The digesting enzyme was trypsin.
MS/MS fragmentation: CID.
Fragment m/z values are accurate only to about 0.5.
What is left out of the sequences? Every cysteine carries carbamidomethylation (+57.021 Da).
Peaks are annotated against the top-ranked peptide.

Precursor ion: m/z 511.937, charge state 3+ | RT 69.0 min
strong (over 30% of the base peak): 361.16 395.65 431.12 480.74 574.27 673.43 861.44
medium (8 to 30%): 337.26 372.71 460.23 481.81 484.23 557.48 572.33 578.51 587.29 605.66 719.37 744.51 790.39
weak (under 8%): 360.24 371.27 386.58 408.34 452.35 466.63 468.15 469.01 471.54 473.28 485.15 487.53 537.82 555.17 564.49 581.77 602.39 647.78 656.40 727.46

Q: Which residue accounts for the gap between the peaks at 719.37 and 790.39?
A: Observed difference: 71.02. Matching residue: alanine (A). Residue mass: 71.04.

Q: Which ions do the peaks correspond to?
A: 361.16 y2, 460.23 y3, 574.27 y4, 673.43 y5, 337.26 y5++, 744.51 y6, 372.71 y6++, 408.34 y7++, 572.33 b5, 719.37 b6, 790.39 b7, 395.65 b7++, 861.44 b8, 431.12 b8++, 480.74 b9++, 537.82 b10++, 587.29 b11++, 656.40 y5-NH3, 484.23 b4-NH3, 555.17 b5-NH3, 578.51 b11-H2O++

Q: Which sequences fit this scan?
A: QMQLAFAAVNVWR
ID confidence: confident, 99%

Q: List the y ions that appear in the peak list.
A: y2, y3, y4, y5, y6 and y7.

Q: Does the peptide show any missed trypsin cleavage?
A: None present.

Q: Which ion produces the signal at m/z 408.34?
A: The m/z 408.34 peak is y7++, meaning the last 7 residues (AAVNVWR), charge 2+.